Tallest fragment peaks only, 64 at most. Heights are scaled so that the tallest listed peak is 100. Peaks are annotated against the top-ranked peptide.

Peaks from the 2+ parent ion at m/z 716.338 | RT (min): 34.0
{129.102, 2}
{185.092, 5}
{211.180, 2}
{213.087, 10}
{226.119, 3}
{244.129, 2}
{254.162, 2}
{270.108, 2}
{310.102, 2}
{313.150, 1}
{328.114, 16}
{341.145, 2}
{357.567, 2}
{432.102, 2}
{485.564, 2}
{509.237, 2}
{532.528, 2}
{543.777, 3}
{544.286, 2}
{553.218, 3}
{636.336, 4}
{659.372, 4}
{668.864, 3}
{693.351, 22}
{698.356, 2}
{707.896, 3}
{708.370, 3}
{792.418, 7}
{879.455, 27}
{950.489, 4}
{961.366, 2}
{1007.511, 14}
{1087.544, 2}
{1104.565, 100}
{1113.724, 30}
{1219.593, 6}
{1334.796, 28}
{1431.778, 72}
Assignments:
636.34: y6+
693.35: y7+ +G
792.42: y8+ +V
879.46: y9+ +S
950.49: y10+ +A
1007.51: y11+ +G
1104.57: y12+ +P
1219.59: y13+ +D
213.09: b2+ +DP
328.11: b3+ +D
553.22: b6+ +PGA
1087.54: y12-NH3+
543.78: y12-H2O++
310.10: b3-H2O+
185.09: a2+
226.12: internal PGA
244.13: internal SVG
270.11: internal DPG
313.15: internal PGAS
341.15: internal DPGA
Best hit: DPDPGASVGSSRSSL
Posterior probability: 99%
Calculated mass: 1430.6638 Da
Bonds covered: 8 of 14
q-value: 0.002
Taxon: Homo sapiens
Order not shown by the fragments: D1-P2, S10-L15

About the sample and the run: This one is from Homo sapiens. Sample conditions: strain: C1R.B*07:02; material: B-lymphoblastoid cells; genotype: transfected with HLA-B*07:02; treatment: uninfected; extract: HLA class I peptides immunopurified with W6/32 antibody; fraction: pool 9. No protease digestion was performed before the peptides were measured. Recorded on Q Exactive.